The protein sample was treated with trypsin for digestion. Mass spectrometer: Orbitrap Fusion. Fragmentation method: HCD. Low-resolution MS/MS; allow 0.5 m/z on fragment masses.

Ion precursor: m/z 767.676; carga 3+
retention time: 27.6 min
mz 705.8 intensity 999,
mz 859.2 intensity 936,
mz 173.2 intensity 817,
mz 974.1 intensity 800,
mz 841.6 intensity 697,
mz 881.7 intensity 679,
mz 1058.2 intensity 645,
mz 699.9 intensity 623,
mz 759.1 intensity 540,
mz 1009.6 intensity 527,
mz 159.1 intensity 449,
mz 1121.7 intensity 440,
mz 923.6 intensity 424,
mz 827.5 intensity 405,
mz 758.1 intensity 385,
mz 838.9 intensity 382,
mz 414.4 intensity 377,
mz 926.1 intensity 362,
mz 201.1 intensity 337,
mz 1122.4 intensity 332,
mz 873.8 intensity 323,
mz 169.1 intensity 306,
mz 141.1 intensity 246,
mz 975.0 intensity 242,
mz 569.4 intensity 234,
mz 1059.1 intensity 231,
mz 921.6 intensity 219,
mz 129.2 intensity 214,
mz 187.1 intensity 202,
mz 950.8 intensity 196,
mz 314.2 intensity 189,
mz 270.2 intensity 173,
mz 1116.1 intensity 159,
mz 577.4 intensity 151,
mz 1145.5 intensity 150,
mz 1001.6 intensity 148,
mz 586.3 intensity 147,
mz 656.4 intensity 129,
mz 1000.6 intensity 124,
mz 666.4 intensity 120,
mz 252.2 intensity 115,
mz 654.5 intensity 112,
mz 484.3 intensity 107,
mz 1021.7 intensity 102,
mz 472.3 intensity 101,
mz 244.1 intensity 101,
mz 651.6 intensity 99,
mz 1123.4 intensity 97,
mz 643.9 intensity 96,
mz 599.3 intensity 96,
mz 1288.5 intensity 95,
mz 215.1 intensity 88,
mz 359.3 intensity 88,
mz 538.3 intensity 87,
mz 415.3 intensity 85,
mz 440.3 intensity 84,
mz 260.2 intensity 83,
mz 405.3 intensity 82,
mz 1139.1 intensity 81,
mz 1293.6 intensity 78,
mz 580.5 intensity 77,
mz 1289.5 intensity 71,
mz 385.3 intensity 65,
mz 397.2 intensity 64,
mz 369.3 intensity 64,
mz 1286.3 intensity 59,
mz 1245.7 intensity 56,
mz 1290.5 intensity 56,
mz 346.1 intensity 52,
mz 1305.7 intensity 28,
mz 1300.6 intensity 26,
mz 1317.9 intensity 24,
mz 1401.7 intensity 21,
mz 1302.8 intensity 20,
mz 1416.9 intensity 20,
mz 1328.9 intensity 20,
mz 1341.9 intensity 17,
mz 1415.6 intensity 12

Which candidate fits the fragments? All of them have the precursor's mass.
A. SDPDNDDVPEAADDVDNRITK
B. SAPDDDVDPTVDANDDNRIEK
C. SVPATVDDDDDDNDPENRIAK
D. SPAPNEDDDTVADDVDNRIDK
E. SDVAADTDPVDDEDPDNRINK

Best fit: C
Count of matched b and y ions: 6 for A, 3 for B, 15 for C, 5 for D and 2 for E.

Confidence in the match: 0.99
Marked peaks: 244.1: y4²⁺, 827.5: y7 +PEN, 414.4: y7²⁺, 586.3: y10²⁺ +DND, 643.9: y11²⁺ +D, 1401.7: y12 +D, 759.1: y13²⁺ +D, 873.8: y15²⁺ +DD, 923.6: y16²⁺ +V, 974.1: y17²⁺ +T, 1009.6: y18²⁺ +A, 1058.2: y19²⁺ +P, 705.8: y19³⁺, 187.1: b2 +SV, 1245.7: b12, 129.2: y1-H2O, 314.2: y3-NH3, 1000.6: y18-H2O²⁺, 169.1: b2-H2O, 159.1: a2